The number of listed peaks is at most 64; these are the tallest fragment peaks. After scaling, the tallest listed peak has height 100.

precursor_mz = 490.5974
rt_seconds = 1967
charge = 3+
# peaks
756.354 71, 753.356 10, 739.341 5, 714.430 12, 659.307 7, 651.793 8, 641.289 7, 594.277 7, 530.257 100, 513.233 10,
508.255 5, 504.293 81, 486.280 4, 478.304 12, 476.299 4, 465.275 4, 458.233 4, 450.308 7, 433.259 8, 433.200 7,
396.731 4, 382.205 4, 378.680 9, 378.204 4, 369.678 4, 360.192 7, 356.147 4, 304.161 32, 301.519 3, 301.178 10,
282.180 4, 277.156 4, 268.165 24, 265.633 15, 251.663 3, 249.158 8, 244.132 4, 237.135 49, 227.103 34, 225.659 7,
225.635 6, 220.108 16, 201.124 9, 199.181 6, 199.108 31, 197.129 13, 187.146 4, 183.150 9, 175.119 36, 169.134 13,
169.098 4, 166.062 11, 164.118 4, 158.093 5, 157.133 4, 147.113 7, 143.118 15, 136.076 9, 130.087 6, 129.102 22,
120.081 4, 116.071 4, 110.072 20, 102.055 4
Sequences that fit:
* VHPVAPLPEPEER [99%]
PTMs: none; Chemical formula: C66H104N18O20; Theoretical neutral mass: 1468.7674 Da; Error: +2.0 ppm; Intensity explained: 72%; Backbone bonds with an ion: 9 of 12; Order not shown by the fragments: V1-H2, P3-V4, P8-E9
What each peak is: y4 = 530.257, b5 = 504.293, y6 = 756.354, b2 = 237.135, y1 = 175.119, int PE = 227.103, y2 = 304.161, int PE-CO = 199.108, int PVA = 268.165, imm H = 110.072, y4++ = 265.633, int PV-CO = 169.134, int PV = 197.129, b7 = 714.430, int PVAPL = 478.304, y4-NH3 = 513.233, b6++ = 301.178, y6++ = 378.680, b4 = 433.259, y3 = 433.200, y5-H2O = 641.289, y1-NH3 = 158.093, a5 = 476.299, int EPE = 356.147, int AP = 169.098, y6-H2O++ = 369.678, b5-H2O = 486.280, imm E = 102.055, int APL = 282.180

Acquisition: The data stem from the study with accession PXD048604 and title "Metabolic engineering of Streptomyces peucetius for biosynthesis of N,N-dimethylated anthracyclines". The sample originates from Streptomyces peucetius subsp. caesius. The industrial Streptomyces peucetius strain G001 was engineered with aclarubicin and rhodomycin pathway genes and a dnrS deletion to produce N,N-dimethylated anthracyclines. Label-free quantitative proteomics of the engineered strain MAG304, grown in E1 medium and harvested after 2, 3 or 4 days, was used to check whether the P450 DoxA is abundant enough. Biomass lysed in SDS buffer, chloroform-methanol precipitation, RapiGest, DTT/iodoacetamide, trypsin digestion, StageTip C18 desalting; nanoLC (HSS T3 C18) on Q Exactive HF, positive DDA, MaxQuant LFQ. Proteolysis was carried out with trypsin. Instrument: Q Exactive HF; fragmentation: HCD.